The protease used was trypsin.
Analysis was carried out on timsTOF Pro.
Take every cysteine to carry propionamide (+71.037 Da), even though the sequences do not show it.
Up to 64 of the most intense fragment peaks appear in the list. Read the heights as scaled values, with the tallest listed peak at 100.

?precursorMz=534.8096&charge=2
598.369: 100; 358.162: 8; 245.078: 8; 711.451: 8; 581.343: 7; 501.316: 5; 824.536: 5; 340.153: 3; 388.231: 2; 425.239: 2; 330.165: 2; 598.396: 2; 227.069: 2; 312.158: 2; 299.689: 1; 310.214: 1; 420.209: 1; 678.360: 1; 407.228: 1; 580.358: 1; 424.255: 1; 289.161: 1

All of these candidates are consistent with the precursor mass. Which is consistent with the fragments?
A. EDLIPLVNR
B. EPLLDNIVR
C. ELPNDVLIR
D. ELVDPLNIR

The answer is EDLIPLVNR, option A. The number of matched b and y ions is 9 for A, 1 for B, 0 for C and 0 for D.

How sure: 0.99
Annotated peaks: 289.161 = y(2), 388.231 = y(3), 501.316 = y(4), 598.369 = y(5), 299.689 = y(5)(2+), 711.451 = y(6), 824.536 = y(7), 245.078 = b(2), 358.162 = b(3), 581.343 = y(5)-NH3, 227.069 = b(2)-H2O, 340.153 = b(3)-H2O, 330.165 = a(3), 310.214 = int(PLV), 424.255 = int(PLVN)